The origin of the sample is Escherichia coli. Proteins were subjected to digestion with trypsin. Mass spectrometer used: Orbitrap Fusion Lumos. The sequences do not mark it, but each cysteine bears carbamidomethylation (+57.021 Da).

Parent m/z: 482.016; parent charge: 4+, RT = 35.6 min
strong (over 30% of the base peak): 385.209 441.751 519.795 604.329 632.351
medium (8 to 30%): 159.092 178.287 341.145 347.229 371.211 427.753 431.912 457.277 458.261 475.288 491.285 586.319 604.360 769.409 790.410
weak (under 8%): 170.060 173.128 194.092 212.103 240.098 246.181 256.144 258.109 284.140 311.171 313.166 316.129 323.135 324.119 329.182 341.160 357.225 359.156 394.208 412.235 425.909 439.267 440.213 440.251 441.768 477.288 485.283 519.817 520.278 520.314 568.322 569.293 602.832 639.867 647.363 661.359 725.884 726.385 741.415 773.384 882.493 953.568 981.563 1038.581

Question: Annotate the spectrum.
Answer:
159.092: Imm-W
240.098: int. EQ-H2O
246.181: y2
256.144: int. PW-CO
258.109: int. EQ
284.140: int. PW
311.171: int. QTV-H2O
316.129: int. WE
329.182: int. QTV
341.145: int. EQT-H2O
341.160: int. GPW
347.229: y3
357.225: b3
359.156: int. EQT
385.209: b7²⁺
441.751: b8²⁺
457.277: y4-H2O
458.261: y4-NH3
475.288: y4
485.283: b5
491.285: b9²⁺
519.795: b10²⁺
568.322: b11²⁺
586.319: y5-H2O
604.329: y5
604.360: a6
632.351: b6
661.359: b12²⁺
725.884: b13²⁺
726.385: b13²⁺ 13C
741.415: a7
769.409: b7
773.384: y6-NH3
790.410: y6
882.493: b8
953.568: a9
981.563: b9
1038.581: b10

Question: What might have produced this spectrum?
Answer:
- RTVAGFHLVGPWEQTVK - high, 99%

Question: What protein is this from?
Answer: DNA gyrase inhibitor (sbmC, P33012), residues 11 to 27.